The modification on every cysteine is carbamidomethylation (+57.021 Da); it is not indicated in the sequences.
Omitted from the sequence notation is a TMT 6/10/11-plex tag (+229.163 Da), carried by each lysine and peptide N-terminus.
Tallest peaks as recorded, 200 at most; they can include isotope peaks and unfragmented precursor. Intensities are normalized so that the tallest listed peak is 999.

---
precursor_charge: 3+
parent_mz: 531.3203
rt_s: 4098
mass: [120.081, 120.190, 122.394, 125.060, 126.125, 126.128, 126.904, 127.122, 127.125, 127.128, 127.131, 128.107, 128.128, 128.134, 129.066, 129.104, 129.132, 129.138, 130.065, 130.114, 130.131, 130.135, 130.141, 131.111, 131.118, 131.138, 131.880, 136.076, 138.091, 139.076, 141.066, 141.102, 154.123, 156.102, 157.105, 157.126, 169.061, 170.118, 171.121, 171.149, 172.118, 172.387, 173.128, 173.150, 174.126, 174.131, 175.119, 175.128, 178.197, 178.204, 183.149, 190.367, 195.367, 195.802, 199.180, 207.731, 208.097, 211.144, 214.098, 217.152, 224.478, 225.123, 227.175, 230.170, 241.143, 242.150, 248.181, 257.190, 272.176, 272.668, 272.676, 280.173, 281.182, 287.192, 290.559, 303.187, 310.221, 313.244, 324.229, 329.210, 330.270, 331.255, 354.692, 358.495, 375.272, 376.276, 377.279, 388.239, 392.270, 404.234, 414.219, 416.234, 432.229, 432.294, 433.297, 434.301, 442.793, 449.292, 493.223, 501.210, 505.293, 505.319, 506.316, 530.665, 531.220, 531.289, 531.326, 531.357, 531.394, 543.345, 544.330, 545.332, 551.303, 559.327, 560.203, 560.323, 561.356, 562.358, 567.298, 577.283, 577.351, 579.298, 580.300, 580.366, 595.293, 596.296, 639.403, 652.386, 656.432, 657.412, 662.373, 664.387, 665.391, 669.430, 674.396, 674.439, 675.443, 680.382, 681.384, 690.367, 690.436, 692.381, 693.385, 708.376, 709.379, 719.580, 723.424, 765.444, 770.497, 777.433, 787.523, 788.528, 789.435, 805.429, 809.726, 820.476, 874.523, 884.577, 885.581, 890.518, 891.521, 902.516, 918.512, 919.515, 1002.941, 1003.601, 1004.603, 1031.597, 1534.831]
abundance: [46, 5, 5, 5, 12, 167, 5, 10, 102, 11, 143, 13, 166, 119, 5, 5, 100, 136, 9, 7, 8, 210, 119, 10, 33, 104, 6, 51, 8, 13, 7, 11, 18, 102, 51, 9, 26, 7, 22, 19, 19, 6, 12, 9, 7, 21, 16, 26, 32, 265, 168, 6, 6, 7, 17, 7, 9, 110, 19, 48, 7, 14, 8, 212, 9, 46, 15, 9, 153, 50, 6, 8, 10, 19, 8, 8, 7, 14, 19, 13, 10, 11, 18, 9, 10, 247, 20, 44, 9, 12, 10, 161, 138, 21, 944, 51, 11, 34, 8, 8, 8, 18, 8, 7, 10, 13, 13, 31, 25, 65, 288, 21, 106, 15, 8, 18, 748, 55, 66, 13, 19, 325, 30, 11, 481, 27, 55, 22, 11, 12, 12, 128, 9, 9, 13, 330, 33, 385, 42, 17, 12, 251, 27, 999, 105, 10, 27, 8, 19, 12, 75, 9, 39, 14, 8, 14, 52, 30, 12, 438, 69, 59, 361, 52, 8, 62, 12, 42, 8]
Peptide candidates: unidentified

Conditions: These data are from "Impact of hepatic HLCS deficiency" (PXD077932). Taxonomy: Mus musculus. Sample details: run type: fraction series; material: liver; genotype: Hlcs floxed; time: 24 h fasted; tmt mix: eGFP-injected control and iCre-injected Hlcs liver knockout; fraction: 5. Enzyme used for proteolysis: trypsin. The spectra come from Orbitrap Fusion Lumos, and fragmentation was by HCD.